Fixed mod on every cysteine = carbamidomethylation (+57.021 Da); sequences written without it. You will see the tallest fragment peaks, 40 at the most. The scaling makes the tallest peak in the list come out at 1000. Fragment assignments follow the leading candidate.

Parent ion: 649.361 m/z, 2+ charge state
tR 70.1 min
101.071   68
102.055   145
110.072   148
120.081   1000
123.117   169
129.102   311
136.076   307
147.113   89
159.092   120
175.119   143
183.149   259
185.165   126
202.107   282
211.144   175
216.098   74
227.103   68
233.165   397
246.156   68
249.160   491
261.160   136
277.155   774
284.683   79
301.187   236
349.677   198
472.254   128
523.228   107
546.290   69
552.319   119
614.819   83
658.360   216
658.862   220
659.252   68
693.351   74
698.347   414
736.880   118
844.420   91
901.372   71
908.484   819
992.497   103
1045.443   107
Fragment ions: y1 +R 175.119, y2 +A 246.156, y4 +PE 472.254, y6 +PE 698.347, y6++ 349.677, y8 +PL 908.484, b2 +IY 277.155, a2 249.160, immonium E 102.055, immonium Y 136.076
Sequence: IYIPLPEPEAR
Est. probability: 0.99
Molecular formula: C61H96N14O17
Bonds covered: 6 of 10
Protein match: vesicle-fusing ATPase (Esi_0021_0146, D7FR02)
Residues: 293-303
Taxon: Ectocarpus siliculosus
Measured neutral mass: 1296.707 Da
Order not fixed by the main ion series: I1-Y2, P4-L5, P6-E7, P8-E9

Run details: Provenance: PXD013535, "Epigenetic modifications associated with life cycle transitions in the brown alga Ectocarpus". Biological source: Ectocarpus siliculosus. The proteins had been digested by trypsin. Data were collected with HCD fragmentation on Q Exactive HF-X.